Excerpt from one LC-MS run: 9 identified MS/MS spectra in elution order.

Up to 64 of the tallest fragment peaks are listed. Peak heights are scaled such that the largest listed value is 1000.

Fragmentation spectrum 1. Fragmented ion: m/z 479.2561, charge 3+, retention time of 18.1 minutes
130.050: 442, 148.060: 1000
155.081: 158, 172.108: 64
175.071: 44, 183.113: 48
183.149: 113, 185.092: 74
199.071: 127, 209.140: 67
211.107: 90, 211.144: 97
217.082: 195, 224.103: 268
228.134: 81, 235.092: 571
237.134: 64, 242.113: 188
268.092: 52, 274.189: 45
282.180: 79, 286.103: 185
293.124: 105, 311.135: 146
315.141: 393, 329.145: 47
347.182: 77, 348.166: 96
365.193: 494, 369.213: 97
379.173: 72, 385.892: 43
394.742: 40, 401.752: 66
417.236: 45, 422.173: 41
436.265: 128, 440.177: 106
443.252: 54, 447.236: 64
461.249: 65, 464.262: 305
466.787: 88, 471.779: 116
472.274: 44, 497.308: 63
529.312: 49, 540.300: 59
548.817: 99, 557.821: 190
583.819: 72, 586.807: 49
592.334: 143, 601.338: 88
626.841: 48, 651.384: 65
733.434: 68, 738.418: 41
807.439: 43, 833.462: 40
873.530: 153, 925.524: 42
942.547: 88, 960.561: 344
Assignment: LNHVKPLASPGSSE
Confidence: almost certain, 99%
Fragment assignments:
m/z 148.060: y1
m/z 235.092: y2
m/z 228.134: b2
m/z 365.193: b3
m/z 464.262: b4
m/z 401.752: b7^2
m/z 873.530: b8
m/z 960.561: b9
m/z 529.312: b10^2
m/z 557.821: b11^2
m/z 601.338: b12^2
m/z 130.050: y1-H2O
m/z 217.082: y2-H2O
m/z 211.107: b2-NH3
m/z 347.182: b3-H2O
m/z 348.166: b3-NH3
m/z 447.236: b4-NH3
m/z 942.547: b9-H2O
m/z 471.779: b9-H2O^2
m/z 472.274: b9-NH3^2
m/z 548.817: b11-H2O^2
m/z 592.334: b12-H2O^2
m/z 436.265: a4
m/z 155.081: int. PG
m/z 175.071: int. SS
m/z 183.149: int. PL-CO
m/z 185.092: int. SP
m/z 209.140: int. HV-CO
m/z 211.144: int. PL
m/z 224.103: int. SPG-H2O
m/z 237.134: int. HV
m/z 242.113: int. SPG
m/z 282.180: int. PLA
m/z 329.145: int. SPGS
m/z 369.213: int. PLAS

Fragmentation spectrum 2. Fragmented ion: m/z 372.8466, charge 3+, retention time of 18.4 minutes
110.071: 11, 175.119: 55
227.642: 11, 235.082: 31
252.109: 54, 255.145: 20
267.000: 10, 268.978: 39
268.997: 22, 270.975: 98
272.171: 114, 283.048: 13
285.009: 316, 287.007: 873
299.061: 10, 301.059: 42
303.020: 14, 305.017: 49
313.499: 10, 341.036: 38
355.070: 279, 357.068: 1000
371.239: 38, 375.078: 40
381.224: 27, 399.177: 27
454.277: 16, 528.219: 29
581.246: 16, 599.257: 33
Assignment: NHFEAM(ox)VPR
Confidence: highly likely, 90%
Fragment assignments:
m/z 175.119: y1
m/z 272.171: y2
m/z 371.239: y3
m/z 252.109: b2
m/z 399.177: b3
m/z 528.219: b4
m/z 599.257: b5
m/z 255.145: y2-NH3
m/z 454.277: y4-CH4SO
m/z 235.082: b2-NH3
m/z 581.246: b5-H2O
m/z 110.071: imm H

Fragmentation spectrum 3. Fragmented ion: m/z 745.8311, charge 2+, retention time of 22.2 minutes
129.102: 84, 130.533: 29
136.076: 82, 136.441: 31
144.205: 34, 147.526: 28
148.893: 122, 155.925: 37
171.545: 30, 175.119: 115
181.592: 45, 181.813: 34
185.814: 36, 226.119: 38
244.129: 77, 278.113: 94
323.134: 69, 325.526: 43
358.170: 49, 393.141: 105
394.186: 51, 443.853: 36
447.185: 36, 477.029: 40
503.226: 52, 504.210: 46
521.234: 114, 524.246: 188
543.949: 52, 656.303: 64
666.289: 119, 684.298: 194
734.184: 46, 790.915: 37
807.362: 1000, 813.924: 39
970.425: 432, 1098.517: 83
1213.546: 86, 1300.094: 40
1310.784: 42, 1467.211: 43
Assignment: YNDKYPADYADR
Confidence: almost certain, 99%
Fragment assignments:
m/z 175.119: y1
m/z 524.246: y4
m/z 807.362: y7
m/z 970.425: y8
m/z 1098.517: y9
m/z 1213.546: y10
m/z 278.113: b2
m/z 393.141: b3
m/z 521.234: b4
m/z 684.298: b5
m/z 503.226: b4-H2O
m/z 504.210: b4-NH3
m/z 666.289: b5-H2O
m/z 656.303: a5
m/z 244.129: int. DK
m/z 358.170: int. NDK
m/z 447.185: int. YPAD
m/z 136.076: imm Y

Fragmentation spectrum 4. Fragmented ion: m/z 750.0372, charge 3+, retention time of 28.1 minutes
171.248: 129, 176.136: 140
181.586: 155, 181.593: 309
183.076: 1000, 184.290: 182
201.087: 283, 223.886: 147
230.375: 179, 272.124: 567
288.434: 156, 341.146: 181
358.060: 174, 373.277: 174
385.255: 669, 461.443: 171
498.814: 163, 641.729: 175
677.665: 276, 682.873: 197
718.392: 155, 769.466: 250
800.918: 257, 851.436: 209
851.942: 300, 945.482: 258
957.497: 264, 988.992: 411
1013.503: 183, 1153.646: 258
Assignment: (ac)-SAASSTTTAM(ox)QQQQQQKPIR
Confidence: highly likely, 90%
Fragment assignments:
m/z 385.255: y3
m/z 769.466: y6
m/z 1153.646: y9
m/z 800.918: y13^2
m/z 851.436: y14^2
m/z 945.482: y16^2
m/z 988.992: y17^2
m/z 201.087: b2
m/z 272.124: b3
m/z 183.076: b2-H2O
m/z 341.146: b4-H2O
m/z 851.942: y14^2 13C

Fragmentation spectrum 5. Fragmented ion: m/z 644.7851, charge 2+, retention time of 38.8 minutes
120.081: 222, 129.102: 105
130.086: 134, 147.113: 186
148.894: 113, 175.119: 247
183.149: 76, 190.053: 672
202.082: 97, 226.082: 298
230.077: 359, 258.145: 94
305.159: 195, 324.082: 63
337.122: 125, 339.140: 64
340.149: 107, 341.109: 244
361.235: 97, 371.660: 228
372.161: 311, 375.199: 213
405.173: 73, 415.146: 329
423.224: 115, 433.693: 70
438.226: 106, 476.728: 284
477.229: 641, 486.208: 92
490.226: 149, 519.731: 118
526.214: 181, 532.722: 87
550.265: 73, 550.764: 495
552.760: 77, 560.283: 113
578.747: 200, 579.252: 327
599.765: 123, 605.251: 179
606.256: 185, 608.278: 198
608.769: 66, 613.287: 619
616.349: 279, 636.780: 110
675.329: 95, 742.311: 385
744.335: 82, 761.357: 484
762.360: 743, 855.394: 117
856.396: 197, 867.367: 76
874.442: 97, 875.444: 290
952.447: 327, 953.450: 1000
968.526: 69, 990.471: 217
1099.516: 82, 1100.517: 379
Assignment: (ac)-M(ox)FPIHDDAER
Confidence: almost certain, 99%
Fragment assignments:
m/z 175.119: y1
m/z 375.199: y3
m/z 490.226: y4
m/z 605.251: y5
m/z 742.311: y6
m/z 371.660: y6^2
m/z 855.394: y7
m/z 952.447: y8
m/z 476.728: y8^2
m/z 1099.516: y9
m/z 550.265: y9^2
m/z 190.053: b1
m/z 337.122: b2
m/z 120.081: imm F

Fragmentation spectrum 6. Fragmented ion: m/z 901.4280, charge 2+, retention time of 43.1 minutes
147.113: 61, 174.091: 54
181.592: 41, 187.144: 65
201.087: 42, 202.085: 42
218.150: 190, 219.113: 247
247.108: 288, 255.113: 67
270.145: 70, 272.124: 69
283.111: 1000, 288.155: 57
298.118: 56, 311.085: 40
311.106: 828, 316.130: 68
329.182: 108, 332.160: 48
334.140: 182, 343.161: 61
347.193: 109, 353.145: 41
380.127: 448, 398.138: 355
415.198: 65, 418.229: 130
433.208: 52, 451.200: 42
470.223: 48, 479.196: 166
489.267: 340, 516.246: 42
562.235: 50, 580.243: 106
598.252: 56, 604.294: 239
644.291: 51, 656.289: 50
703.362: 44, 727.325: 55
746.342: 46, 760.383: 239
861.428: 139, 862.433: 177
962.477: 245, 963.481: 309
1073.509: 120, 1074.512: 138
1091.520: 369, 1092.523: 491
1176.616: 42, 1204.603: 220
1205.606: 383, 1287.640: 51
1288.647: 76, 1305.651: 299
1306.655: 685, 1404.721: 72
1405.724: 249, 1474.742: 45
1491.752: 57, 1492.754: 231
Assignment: M(ox)YSVTIETTGVDAAEAK
Confidence: almost certain, 99%
Fragment assignments:
m/z 147.113: y1
m/z 218.150: y2
m/z 347.193: y3
m/z 418.229: y4
m/z 489.267: y5
m/z 604.294: y6
m/z 703.362: y7
m/z 760.383: y8
m/z 861.428: y9
m/z 962.477: y10
m/z 1091.520: y11
m/z 1204.603: y12
m/z 1305.651: y13
m/z 1404.721: y14
m/z 1491.752: y15
m/z 311.106: b2
m/z 398.138: b3
m/z 598.252: b5
m/z 329.182: y3-H2O
m/z 1073.509: y11-H2O
m/z 1287.640: y13-H2O
m/z 247.108: b2-CH4SO
m/z 334.140: b3-CH4SO
m/z 380.127: b3-H2O
m/z 433.208: b4-CH4SO
m/z 479.196: b4-H2O
m/z 580.243: b5-H2O
m/z 283.111: a2
m/z 201.087: int. AE
m/z 270.145: int. SVT-H2O
m/z 272.124: int. GVD
m/z 288.155: int. SVT
m/z 343.161: int. GVDA
m/z 1074.512: y11-H2O 13C
m/z 1092.523: y11 13C
m/z 1288.647: y13-H2O 13C

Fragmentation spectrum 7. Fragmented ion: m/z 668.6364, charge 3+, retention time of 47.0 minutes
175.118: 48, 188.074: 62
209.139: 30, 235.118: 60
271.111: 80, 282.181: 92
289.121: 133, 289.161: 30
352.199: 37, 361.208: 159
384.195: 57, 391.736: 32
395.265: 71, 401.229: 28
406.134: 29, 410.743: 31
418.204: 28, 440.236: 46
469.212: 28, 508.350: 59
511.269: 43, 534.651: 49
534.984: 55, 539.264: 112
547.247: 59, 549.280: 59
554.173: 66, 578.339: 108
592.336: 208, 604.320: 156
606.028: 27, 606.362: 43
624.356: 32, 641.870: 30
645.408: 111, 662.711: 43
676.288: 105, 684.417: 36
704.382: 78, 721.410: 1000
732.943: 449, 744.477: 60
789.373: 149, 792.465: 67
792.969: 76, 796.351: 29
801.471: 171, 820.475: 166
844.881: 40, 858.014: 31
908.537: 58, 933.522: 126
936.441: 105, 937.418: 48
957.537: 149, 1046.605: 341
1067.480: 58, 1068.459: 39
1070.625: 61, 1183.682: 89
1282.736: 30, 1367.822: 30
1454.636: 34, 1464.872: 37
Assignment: ISDPHQMQMFLEEENR
Confidence: highly likely, 90%
Fragment assignments:
m/z 175.118: y1
m/z 289.161: y2
m/z 418.204: y3
m/z 547.247: y4
m/z 676.288: y5
m/z 789.373: y6
m/z 936.441: y7
m/z 1067.480: y8
m/z 1454.636: y11
m/z 796.351: y12^2
m/z 844.881: y13^2
m/z 937.418: b8
m/z 469.212: b8^2
m/z 1068.459: b9

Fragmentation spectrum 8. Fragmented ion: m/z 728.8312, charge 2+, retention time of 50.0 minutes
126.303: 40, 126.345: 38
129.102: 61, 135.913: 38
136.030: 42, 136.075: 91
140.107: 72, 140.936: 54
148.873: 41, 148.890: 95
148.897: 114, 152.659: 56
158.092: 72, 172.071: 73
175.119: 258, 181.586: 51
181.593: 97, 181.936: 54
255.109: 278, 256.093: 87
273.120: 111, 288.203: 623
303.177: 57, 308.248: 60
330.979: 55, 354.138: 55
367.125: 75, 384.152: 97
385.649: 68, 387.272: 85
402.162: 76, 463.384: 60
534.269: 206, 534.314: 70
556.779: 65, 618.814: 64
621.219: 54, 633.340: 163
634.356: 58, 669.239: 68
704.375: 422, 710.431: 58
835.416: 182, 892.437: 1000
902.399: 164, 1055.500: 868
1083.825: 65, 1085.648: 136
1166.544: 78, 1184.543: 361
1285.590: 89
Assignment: NGTEYGMAVMDIR
Confidence: almost certain, 99%
Fragment assignments:
m/z 175.119: y1
m/z 288.203: y2
m/z 534.269: y4
m/z 633.340: y5
m/z 704.375: y6
m/z 835.416: y7
m/z 892.437: y8
m/z 1055.500: y9
m/z 1184.543: y10
m/z 1285.590: y11
m/z 172.071: b2
m/z 273.120: b3
m/z 402.162: b4
m/z 158.092: y1-NH3
m/z 255.109: b3-H2O
m/z 256.093: b3-NH3
m/z 384.152: b4-H2O
m/z 136.075: imm Y

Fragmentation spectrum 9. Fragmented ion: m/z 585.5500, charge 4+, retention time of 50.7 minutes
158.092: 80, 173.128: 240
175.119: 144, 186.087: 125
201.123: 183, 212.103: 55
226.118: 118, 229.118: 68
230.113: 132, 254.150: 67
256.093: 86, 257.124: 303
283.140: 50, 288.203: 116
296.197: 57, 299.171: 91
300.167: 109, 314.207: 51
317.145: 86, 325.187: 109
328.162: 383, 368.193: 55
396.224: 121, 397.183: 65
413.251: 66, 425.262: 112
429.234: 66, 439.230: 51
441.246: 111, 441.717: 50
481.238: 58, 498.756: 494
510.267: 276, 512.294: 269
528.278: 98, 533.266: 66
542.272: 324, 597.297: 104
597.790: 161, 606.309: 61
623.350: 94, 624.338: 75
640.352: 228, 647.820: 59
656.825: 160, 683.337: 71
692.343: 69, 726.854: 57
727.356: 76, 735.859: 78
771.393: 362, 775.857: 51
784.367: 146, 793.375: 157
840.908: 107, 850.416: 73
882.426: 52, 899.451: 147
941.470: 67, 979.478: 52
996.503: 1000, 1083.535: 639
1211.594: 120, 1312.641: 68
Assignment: AANAISLLDSATQSPQMQSHIR
Confidence: almost certain, 99%
Fragment assignments:
m/z 175.119: y1
m/z 288.203: y2
m/z 425.262: y3
m/z 512.294: y4
m/z 640.352: y5
m/z 771.393: y6
m/z 899.451: y7
m/z 996.503: y8
m/z 498.756: y8^2
m/z 1083.535: y9
m/z 542.272: y9^2
m/z 1211.594: y10
m/z 1312.641: y11
m/z 656.825: y11^2
m/z 692.343: y12^2
m/z 735.859: y13^2
m/z 793.375: y14^2
m/z 257.124: b3
m/z 328.162: b4
m/z 441.246: b5
m/z 528.278: b6
m/z 158.092: y1-NH3
m/z 882.426: y7-NH3
m/z 441.717: y7-NH3^2
m/z 979.478: y8-NH3
m/z 533.266: y9-H2O^2
m/z 597.297: y10-H2O^2
m/z 597.790: y10-NH3^2
m/z 647.820: y11-H2O^2
m/z 683.337: y12-H2O^2
m/z 726.854: y13-H2O^2
m/z 784.367: y14-H2O^2
m/z 840.908: y15-H2O^2
m/z 510.267: b6-H2O
m/z 623.350: b7-H2O
m/z 624.338: b7-NH3
m/z 300.167: a4
m/z 413.251: a5
m/z 173.128: int. IS-CO
m/z 186.087: int. AN
m/z 201.123: int. IS
m/z 212.103: int. TQ-H2O
m/z 226.118: int. PQ
m/z 229.118: int. LD
m/z 230.113: int. TQ
m/z 296.197: int. ISL-H2O
m/z 299.171: int. NAI
m/z 314.207: int. ISL
m/z 317.145: int. TQS
m/z 429.234: int. SLLD
m/z 727.356: y13-H2O^2 13C

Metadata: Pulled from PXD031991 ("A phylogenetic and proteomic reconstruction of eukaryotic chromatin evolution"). The proteins underwent trypsin digestion. Instrument: Orbitrap Fusion Lumos, HCD.